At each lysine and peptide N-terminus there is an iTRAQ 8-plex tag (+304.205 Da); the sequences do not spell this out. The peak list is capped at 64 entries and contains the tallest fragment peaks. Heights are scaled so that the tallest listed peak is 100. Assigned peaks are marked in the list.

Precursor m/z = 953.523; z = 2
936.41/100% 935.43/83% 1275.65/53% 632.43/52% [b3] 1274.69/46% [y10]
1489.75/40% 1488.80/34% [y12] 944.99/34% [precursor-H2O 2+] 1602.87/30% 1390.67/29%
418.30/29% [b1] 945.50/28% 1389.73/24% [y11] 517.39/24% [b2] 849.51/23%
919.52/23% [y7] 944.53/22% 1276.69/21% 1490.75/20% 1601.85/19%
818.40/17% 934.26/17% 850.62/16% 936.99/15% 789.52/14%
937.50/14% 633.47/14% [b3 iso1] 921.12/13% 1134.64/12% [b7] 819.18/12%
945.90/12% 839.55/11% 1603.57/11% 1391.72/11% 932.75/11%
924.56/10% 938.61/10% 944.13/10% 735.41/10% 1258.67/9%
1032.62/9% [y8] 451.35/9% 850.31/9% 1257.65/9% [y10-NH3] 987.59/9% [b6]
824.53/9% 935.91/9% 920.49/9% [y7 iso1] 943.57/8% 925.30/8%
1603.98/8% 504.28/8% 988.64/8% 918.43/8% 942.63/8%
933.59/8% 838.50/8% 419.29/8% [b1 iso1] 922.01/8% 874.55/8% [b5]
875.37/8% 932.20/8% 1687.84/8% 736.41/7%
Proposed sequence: LVDQNIFSFYLSR
Estimated confidence: 99%
Elemental formula: C82[13C]7H136N21[15N]O24
Share of listed intensity explained: 29%
Bonds covered: 6 of 12
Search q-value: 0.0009
Residues whose order the peaks leave open: Q4-N5, S8-R13

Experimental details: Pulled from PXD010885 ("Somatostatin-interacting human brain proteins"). In terms of species, the sample is from Homo sapiens. The sample: material: brain frontal lobe extract; clinical group: non-dementia postmortem; extract: streptavidin affinity capture eluate with biotinylated somatostatin peptide baits; mixed baits: SST28, SST14, SST14Δ7–10 control. For digestion, trypsin was used. Instrument = Orbitrap Fusion ETD; fragmentation = CID. The fragment scans are low resolution (about ±0.5 m/z).